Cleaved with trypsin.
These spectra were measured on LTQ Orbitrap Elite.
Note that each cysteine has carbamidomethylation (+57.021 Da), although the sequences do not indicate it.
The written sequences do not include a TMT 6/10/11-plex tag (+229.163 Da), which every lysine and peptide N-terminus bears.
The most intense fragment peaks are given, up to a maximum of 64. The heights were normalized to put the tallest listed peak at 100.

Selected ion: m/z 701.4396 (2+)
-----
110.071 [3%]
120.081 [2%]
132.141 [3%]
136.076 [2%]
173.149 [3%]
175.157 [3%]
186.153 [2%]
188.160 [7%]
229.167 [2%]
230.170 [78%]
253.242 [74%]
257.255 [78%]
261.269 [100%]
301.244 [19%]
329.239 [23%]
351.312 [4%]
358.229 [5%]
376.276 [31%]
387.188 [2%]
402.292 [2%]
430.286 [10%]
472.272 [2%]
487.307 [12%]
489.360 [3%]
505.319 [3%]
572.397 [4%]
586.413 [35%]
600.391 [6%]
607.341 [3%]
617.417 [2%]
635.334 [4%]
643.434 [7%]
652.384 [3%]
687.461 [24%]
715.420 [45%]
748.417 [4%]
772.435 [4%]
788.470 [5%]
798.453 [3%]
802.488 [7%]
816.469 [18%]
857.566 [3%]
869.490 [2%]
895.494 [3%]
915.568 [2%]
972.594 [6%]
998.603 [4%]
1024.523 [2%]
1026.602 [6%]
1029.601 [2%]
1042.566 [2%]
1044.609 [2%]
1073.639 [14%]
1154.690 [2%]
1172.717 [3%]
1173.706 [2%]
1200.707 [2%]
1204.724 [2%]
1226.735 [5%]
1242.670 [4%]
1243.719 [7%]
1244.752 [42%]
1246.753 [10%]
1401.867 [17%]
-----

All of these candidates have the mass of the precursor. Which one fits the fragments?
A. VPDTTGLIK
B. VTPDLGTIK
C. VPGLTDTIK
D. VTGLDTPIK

Answer D: VTGLDTPIK.

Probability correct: 99%
Assigned peaks:
  230.170 cleaved tag
  715.420 b5
  586.413 y3
  376.276 y1
  687.461 y4
  329.239 b1
  301.244 a1
  816.469 b6
  1401.867 parent
  1073.639 y8
  487.307 b3
  430.286 b2
  802.488 y5
  972.594 y7
  600.391 b4
  1026.602 b8
  788.470 a6
  572.397 a4
  998.603 a8
  798.453 b6-18
  489.360 y2
  387.188 TGLD internal
  915.568 y6
  402.292 a2